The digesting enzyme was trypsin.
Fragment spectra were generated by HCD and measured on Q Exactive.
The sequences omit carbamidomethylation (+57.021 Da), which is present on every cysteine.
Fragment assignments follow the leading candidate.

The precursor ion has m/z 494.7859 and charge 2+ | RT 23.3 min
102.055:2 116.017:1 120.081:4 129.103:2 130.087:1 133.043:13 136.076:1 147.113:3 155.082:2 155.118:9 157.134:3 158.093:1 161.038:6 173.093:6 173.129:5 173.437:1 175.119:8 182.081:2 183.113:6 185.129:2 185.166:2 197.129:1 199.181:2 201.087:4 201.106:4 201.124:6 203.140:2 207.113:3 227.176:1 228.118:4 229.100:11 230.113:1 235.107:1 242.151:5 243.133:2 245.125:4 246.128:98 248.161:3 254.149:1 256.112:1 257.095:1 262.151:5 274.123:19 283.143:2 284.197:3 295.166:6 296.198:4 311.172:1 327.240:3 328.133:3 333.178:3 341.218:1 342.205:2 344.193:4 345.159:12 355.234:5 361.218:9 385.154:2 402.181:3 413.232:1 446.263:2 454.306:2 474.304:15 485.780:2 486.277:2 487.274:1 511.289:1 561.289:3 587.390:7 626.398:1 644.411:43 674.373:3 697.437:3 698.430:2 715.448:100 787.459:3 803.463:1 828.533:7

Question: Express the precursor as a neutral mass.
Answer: M = (m/z − 1.00728) × 2 = 987.557 Da.

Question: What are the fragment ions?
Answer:
175.12 y(1) +R
262.15 y(2) +S
361.22 y(3) +V
474.30 y(4) +I
587.39 y(5) +L
644.41 y(6) +G
715.45 y(7) +A
828.53 y(8) +L
274.12 b(2) +CL
345.16 b(3) +A
402.18 b(4) +G
158.09 y(1)-NH3
245.13 y(2)-NH3
344.19 y(3)-NH3
626.40 y(6)-H2O
697.44 y(7)-H2O
256.11 b(2)-H2O
133.04 a(1)
246.13 a(2)
485.78 precursor-H2O^2+
486.28 precursor-NH3^2+
157.13 int. LA-CO
185.13 int. LA
199.18 int. LI-CO
227.18 int. LI
242.15 int. LAG
284.20 int. GLI
355.23 int. LAGL

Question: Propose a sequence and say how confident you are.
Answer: {"CLAGLIVSR": "firm, 99%"}

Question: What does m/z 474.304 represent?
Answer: The m/z 474.304 peak is y(4), meaning the last 4 residues (IVSR), charge 1+.

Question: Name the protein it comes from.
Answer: Cullin-associated NEDD8-dissociated protein 1 (CAND1, Q8L5Y6), residues 353 to 361 (shared; other genes: 4).